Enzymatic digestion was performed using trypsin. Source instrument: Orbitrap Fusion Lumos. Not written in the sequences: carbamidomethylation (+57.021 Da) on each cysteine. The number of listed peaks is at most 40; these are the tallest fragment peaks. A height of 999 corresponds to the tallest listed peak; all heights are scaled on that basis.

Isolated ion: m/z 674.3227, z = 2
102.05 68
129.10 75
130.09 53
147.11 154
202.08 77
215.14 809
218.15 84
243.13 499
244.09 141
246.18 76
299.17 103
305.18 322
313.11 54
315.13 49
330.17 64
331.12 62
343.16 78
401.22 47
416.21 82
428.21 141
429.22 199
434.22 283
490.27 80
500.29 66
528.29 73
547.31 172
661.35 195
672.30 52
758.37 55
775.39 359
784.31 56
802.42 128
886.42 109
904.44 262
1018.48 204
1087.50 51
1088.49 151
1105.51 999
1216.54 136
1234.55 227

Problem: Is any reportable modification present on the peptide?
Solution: No, nothing to report.

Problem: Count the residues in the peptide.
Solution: Peptide length = 12 residues.

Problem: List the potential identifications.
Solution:
1. VETNENNLESAK | 99%

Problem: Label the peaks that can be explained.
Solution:
102.05: Imm-E
129.10: y1-H2O
130.09: y1-NH3
147.11: y1
218.15: y2
305.18: y3
330.17: b3
416.21: y4-H2O
434.22: y4
547.31: y5
661.35: y6
758.37: y7-NH3
775.39: y7
784.31: b7-NH3
886.42: y8-H2O
904.44: y8
1018.48: y9

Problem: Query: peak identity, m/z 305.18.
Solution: m/z: 305.18 | Ion: y3 | Description: the last 3 residues (SAK), charge 1+